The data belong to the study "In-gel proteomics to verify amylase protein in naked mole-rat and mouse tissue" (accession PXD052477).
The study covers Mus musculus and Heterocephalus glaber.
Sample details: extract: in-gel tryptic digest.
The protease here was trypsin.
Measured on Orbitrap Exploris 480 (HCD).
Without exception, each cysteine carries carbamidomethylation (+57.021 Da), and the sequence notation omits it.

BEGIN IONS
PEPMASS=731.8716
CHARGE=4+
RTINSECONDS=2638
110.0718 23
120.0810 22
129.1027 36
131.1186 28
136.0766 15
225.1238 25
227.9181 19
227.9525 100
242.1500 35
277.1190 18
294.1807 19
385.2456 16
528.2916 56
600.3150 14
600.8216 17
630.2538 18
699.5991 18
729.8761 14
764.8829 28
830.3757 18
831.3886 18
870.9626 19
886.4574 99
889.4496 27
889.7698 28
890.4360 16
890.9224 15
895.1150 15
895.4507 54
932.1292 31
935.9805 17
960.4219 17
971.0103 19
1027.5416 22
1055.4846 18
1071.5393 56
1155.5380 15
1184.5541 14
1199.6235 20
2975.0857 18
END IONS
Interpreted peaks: 110.0718 -> Imm-H, 120.0810 -> Imm-F, 129.1027 -> y1-H2O, 136.0766 -> Imm-Y, 225.1238 -> b2-NH3, 242.1500 -> b2, 294.1807 -> y2, 528.2916 -> y4, 600.3150 -> y10^2+, 600.8216 -> y10^2+ isotope, 764.8829 -> y13^2+, 870.9626 -> y15^2+, 886.4574 -> y7, 895.1150 -> y23^3+, 971.0103 -> y17^2+, 1027.5416 -> y18^2+, 1071.5393 -> y9, 1184.5541 -> b10, 1199.6235 -> y10
Leading candidate: IQEEAYHLAEVIAEEKGQPFNPHFK [0.90]
Modifications: none
Chemical formula: C134H198N34O40
Precursor error: +2.3 ppm
Explained intensity: 52%
Cleavages seen: 10 of 24
Residues whose order the peaks leave open: I1-Q2, E3-H7, A9-E10, V11-I12, A13-E15, G17-Q18, P19-N21, P22-H23, F24-K25